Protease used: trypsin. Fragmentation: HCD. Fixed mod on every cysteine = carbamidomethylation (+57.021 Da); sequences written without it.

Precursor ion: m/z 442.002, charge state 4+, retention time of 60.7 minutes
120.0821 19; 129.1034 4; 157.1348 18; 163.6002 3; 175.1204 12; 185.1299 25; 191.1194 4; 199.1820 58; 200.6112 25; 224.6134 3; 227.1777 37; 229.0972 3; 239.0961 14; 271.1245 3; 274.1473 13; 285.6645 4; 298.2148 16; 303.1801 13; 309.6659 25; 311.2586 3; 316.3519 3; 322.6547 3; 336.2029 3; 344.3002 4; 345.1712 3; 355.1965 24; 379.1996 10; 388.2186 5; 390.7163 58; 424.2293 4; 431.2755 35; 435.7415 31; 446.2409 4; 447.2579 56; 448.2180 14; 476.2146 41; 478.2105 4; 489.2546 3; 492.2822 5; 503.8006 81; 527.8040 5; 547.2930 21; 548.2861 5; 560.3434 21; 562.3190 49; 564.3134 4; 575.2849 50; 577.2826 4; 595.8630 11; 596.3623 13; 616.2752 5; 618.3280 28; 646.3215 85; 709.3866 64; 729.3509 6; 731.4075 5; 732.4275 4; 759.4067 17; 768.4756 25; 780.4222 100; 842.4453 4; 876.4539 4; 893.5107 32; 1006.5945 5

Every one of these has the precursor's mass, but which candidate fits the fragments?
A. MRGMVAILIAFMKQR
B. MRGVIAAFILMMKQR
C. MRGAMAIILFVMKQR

A - MRGMVAILIAFMKQR. Tally of matched b and y ions: 20 for A, 5 for B and 5 for C.

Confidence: 99%
Fragment annotation: 120.0821 imm(F) | 157.1348 int(AI-CO) | 175.1204 y1 | 185.1299 int(AI) | 199.1820 int(IL-CO) | 227.1777 int(IL) | 271.1245 b2-NH3 | 298.2148 int(AIL) | 303.1801 y2 | 336.2029 y8+++ | 345.1712 b3 | 355.1965 y5++ | 390.7163 y6++ | 431.2755 y3 | 447.2579 y7++ | 448.2180 a4 | 476.2146 b4 | 503.8006 y8++ | 560.3434 y9++ | 562.3190 y4 | 575.2849 b5 | 595.8630 y10++ | 596.3623 y10++ iso1 | 618.3280 a6 | 646.3215 b6 | 709.3866 y5 | 731.4075 a7 | 759.4067 b7 | 780.4222 y6 | 893.5107 y7 | 1006.5945 y8